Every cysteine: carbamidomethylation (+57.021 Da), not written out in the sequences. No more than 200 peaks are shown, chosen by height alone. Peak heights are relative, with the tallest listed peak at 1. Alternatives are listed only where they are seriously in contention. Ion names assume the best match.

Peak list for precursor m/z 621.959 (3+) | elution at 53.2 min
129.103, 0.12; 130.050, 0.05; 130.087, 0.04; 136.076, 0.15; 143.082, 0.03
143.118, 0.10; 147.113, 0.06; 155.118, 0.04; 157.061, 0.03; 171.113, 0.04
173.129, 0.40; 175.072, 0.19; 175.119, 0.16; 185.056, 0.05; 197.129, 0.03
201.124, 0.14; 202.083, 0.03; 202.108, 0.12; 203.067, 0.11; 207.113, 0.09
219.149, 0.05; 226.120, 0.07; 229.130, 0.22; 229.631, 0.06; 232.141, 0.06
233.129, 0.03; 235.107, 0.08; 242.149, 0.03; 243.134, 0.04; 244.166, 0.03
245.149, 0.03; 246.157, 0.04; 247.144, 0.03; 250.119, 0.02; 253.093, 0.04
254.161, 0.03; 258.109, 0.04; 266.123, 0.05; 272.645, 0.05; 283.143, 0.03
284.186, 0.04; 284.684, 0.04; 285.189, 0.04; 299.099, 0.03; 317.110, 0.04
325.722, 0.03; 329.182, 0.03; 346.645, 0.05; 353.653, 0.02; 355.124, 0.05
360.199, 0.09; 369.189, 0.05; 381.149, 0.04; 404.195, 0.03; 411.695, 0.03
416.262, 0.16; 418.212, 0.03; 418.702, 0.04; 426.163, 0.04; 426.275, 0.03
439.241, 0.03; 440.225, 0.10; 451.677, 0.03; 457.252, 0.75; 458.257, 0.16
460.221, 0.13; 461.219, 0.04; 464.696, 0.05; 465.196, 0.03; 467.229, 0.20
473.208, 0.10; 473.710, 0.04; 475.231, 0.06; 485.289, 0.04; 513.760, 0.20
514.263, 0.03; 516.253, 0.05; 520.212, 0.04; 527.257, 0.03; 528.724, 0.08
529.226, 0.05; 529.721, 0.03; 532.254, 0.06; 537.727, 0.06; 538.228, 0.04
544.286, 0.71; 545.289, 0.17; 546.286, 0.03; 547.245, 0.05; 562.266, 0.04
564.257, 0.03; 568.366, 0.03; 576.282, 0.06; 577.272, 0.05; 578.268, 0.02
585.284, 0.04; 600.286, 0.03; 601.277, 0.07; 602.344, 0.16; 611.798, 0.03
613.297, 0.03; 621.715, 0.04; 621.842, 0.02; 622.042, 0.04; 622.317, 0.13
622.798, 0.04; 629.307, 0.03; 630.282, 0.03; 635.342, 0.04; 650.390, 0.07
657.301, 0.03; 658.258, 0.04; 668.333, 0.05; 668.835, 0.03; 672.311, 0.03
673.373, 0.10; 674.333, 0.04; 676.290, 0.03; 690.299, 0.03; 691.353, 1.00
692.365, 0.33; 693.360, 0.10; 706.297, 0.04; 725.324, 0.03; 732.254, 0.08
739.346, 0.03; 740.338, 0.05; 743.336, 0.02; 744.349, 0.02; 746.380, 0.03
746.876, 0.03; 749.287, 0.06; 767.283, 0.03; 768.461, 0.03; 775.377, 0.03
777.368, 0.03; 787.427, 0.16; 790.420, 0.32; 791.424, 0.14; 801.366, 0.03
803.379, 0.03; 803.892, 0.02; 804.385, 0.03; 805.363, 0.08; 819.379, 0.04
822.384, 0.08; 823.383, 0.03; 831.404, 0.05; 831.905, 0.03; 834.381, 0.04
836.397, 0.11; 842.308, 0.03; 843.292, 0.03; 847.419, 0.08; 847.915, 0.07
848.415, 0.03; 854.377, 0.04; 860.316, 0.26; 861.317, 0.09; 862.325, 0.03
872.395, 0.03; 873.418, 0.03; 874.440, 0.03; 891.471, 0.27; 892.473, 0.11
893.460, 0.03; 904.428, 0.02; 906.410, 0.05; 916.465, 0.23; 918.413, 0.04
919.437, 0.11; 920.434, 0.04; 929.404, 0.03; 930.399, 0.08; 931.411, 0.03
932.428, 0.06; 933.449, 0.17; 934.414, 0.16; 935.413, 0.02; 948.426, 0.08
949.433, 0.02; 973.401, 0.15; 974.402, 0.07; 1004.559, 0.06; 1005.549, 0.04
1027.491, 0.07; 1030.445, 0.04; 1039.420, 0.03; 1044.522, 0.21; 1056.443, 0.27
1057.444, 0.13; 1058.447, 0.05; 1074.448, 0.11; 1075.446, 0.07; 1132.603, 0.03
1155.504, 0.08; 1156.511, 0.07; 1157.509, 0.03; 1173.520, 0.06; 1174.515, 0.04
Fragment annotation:
* 691.353 = y6
* 457.252 = y4
* 544.286 = y5
* 173.129 = int(TV-CO)
* 790.420 = y7
* 1056.443 = b9-H2O
* 891.471 = y8
* 860.316 = b7
* 229.130 = y4++
* 175.072 = a2
* 545.289 = y5 M+1
* 458.257 = y4 M+1
* 175.119 = y1
* 136.076 = immonium Y
* 973.401 = b8
* 791.424 = y7 M+1
* 201.124 = int(TV)
* 1057.444 = b9-H2O M+1
* 460.221 = int(FSPQ)
* 1074.448 = b9
* 892.473 = y8 M+1
* 203.067 = b2
* 440.225 = y4-NH3
* 861.317 = b7 M+1
* 207.113 = int(FS-CO)
* 360.199 = y3
* 235.107 = int(FS)
* 528.724 = b9-H2O++
* 732.254 = b6
* 1155.504 = b10-H2O
* 226.120 = int(PQ)
* 974.402 = b8 M+1
* 1075.446 = b9 M+1
* 1156.511 = b10-H2O M+1
* 537.727 = b9++
* 1004.559 = y9
* 232.141 = y2
* 1173.520 = b10
* 229.631 = y4++ M+1
* 219.149 = int(VF-CO)
* 529.226 = b9-H2O++ M+1
* 1058.447 = b9-H2O M+2
* 185.056 = b2-H2O
* 266.123 = int(HQ)
* 831.404 = y14++
* 272.645 = y5++
* 381.149 = int(DHQ)
* 635.342 = y11++
* 317.110 = b3
* 674.333 = y6-NH3
* 1174.515 = b10 M+1
* 253.093 = int(DH)
* 461.219 = int(FSPQ) M+1
* 538.228 = b9++ M+1
* 842.308 = b7-H2O
* 299.099 = b3-H2O
* 1132.603 = y10
* 247.144 = int(VF)
* 527.257 = y5-NH3
* 831.905 = y14++ M+1
* 843.292 = b7-NH3
* 202.083 = int(SN)
* 1157.509 = b10-H2O M+2
* 874.440 = y8-NH3
* 862.325 = b7 M+2
* 439.241 = y4-H2O
* 242.149 = int(QI)
Sequence: DSNYDHQITVFSPQGR
How sure: 99%
Elemental formula: C80H118N24O28
Monoisotopic mass: 1862.8547 Da
Matched intensity: 53%
Cleavages seen: 13 of 15
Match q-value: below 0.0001
Protein: Proteasome subunit alpha type (Esi_0188_0013, D7FPB2)
Organism: Ectocarpus siliculosus

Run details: The sample was obtained from Ectocarpus siliculosus. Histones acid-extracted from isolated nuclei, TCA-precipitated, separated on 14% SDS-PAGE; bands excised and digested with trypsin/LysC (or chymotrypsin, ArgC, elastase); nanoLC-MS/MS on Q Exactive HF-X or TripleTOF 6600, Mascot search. Conditions of this sample: strain: Ec32; material: histones from isolated nuclei; extract: acid-extracted histones, SDS-PAGE gel band, protease digest. Digested with trypsin. Instrument: Q Exactive HF-X, HCD.